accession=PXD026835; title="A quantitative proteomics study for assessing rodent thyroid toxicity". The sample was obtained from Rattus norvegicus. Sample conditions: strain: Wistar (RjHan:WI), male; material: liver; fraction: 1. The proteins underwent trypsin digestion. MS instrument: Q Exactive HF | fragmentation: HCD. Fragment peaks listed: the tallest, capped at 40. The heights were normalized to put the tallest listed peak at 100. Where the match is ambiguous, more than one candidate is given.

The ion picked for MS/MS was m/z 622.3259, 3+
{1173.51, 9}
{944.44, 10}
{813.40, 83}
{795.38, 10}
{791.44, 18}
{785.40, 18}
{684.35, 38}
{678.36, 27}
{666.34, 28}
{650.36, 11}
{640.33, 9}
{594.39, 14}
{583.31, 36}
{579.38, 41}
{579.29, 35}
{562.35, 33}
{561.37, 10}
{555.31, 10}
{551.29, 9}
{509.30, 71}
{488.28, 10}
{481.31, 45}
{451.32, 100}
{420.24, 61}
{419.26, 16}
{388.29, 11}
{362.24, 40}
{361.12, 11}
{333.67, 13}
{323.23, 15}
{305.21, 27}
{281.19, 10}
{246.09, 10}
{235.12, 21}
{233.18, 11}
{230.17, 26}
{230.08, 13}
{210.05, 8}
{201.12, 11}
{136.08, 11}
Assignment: (tmtpro)-DYTEMNDLQK(tmtpro) [99%]
Mods: a TMTpro tag on the N-terminus and a TMTpro tag on K10 | Precursor mass error: +1.3 ppm | Source protein: Glutathione peroxidase 1 (Gpx1, P04041) | Residues: 53-62 | Taxon: Rattus norvegicus | Precursor neutral mass: 1863.956 Da
Fragment annotation:
- y1+ +K(tmtpro), 451.32
- y2+ +Q, 579.38
- b1+ +(tmtpro)-D, 420.24
- b2+ +Y, 583.31
- b3+ +T, 684.35
- b4+ +E, 813.40
- b5+ +M, 944.44
- b7+ +ND, 1173.51
- y2-H2O+, 561.37
- y2-NH3+, 562.35
- b3-H2O+, 666.34
- b4-H2O+, 795.38
- a2+, 555.31
- a4+, 785.40
- internal ND, 230.08
- internal MN, 246.09
- internal MND, 361.12
- imm. Y, 136.08
- intact tag, 305.21